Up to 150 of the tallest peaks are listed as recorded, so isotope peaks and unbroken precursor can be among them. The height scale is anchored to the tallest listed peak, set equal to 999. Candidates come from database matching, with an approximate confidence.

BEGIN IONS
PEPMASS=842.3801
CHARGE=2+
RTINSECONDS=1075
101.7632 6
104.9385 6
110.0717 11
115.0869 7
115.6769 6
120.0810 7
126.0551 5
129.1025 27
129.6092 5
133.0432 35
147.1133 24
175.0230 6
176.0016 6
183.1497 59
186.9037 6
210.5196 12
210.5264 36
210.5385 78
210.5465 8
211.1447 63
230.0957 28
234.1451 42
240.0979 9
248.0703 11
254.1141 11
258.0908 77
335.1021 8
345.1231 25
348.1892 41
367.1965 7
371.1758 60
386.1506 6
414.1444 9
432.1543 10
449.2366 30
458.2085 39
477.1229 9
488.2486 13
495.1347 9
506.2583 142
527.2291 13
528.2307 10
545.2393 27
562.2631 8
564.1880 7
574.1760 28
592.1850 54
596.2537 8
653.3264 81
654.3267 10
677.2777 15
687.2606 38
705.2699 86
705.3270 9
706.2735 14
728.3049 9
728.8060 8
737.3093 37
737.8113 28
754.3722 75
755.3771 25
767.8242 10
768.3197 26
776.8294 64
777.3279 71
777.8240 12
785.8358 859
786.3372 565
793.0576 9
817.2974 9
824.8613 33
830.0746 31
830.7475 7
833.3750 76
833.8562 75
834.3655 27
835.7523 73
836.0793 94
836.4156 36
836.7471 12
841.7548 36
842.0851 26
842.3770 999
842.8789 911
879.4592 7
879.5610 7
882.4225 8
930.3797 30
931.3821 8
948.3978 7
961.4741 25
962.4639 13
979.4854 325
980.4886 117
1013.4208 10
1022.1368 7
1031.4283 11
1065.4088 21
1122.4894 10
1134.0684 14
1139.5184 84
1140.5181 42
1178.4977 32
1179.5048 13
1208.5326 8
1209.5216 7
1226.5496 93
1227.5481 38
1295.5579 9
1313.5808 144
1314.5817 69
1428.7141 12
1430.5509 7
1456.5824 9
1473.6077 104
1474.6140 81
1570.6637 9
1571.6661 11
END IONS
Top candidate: IPC[+57.0215]SSC[+57.0215]PQTFGTNSK
P(correct): 99%
Modifications: carbamidomethylation on C3 and carbamidomethylation on C6
Chemical formula: C69H110N20O25S2
Precursor mass error: +3.8 ppm
Explained intensity: 87%
Bond coverage: 13 of 14
Measured neutral mass: 1682.746 Da
Residues the ladder does not order: P7-Q8
Peak assignments: y1 (147.1133) | y2 (234.1451) | y3 (348.1892) | y4 (449.2366) | y5 (506.2583) | y6 (653.3264) | y7 (754.3722) | y9 (979.4854) | y10 (1139.5184) | y11 (1226.5496) | y12 (1313.5808) | y13 (1473.6077) | y13++ (737.3093) | y14 (1570.6637) | y14++ (785.8358) | b2 (211.1447) | b3 (371.1758) | b4 (458.2085) | b5 (545.2393) | b6 (705.2699) | b8 (930.3797) | b9 (1031.4283) | b10 (1178.4977) | y1-H2O (129.1025) | y5-H2O (488.2486) | y9-H2O (961.4741) | y9-NH3 (962.4639) | y10-NH3 (1122.4894) | y11-H2O (1208.5326) | y13-NH3 (1456.5824) | y13-H2O++ (728.3049) | y14-H2O++ (776.8294) | y14-NH3++ (777.3279) | b5-H2O (527.2291) | b6-H2O (687.2606) | b9-H2O (1013.4208) | a2 (183.1497) | a6 (677.2777) | prec-H2O++ (833.3750) | prec++ (842.3770) | int PC[+57.0215]-CO (230.0957) | int C[+57.0215]S (248.0703) | int PC[+57.0215] (258.0908) | int C[+57.0215]SS (335.1021) | int PC[+57.0215]S (345.1231) | int C[+57.0215]PQ (386.1506) | int PC[+57.0215]SS (432.1543) | int C[+57.0215]SSC[+57.0215] (495.1347) | int PC[+57.0215]SSC[+57.0215] (592.1850) | immonium F (120.0810) | immonium C(cam) (133.0432) | y6 M+1 (654.3267) | b6 M+1 (706.2735) | y13-H2O++ M+1 (728.8060) | y13++ M+1 (737.8113) | y7 M+1 (755.3771) | y14-NH3++ M+1 (777.8240) | y14++ M+1 (786.3372) | prec++ M+1 (842.8789) | b8 M+1 (931.3821) | y9 M+1 (980.4886) | y10 M+1 (1140.5181) | b10 M+1 (1179.5048) | y11 M+1 (1227.5481) | y12 M+1 (1314.5817) | y13 M+1 (1474.6140) | y14 M+1 (1571.6661)

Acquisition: The sample originates from Homo sapiens. Sample conditions: strain: U2OS; material: cells; method: Q Exactive HF; fraction: F5. For digestion, trypsin was used. The peptide ions were fragmented by HCD.